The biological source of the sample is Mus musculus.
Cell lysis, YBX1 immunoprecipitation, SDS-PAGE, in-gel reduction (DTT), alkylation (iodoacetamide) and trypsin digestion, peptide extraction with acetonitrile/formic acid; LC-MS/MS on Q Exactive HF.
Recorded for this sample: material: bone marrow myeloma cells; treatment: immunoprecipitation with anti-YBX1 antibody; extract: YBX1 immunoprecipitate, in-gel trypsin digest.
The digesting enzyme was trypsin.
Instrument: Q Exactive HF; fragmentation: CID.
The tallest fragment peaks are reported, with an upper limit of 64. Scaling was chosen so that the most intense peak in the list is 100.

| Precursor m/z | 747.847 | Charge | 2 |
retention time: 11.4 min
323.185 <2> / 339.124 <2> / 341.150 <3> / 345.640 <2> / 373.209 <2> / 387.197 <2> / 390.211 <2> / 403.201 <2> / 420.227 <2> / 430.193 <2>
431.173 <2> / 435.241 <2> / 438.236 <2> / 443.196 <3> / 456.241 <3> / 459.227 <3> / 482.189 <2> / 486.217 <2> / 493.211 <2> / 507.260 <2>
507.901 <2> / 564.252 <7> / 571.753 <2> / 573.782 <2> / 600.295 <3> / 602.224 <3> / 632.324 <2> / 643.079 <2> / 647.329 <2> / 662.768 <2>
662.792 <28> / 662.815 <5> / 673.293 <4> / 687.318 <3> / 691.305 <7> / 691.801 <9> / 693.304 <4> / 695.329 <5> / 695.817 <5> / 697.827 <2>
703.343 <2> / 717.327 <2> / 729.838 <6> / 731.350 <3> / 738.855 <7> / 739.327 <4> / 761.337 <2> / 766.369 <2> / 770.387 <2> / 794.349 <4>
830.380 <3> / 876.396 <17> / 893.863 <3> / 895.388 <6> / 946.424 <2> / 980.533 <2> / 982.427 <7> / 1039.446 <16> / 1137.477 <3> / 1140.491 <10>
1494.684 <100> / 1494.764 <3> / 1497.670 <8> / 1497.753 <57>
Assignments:
  1494.684 p
  662.792 y12++
  1039.446 y9
  1140.491 y10
  691.801 y13++ 13C
  564.252 y4
  691.305 y13++
  738.855 p-H2O++
  982.427 y8
  895.388 y7
  794.349 y6
  739.327 p-NH3++
  693.304 y5
  456.241 b5
  600.295 b7
  430.193 internal PSTGS
  438.236 b5-H2O
Proposed peptides:
1) LGPSTGSTTETQC(+57.02)R: 0.99
Theoretical neutral mass: 1493.6780 Da; Explained intensity: 53%; Cleavages seen: 9 of 13; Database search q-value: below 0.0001; Taxon: Mus musculus; Order not shown by the fragments: P3-S4, T11-R14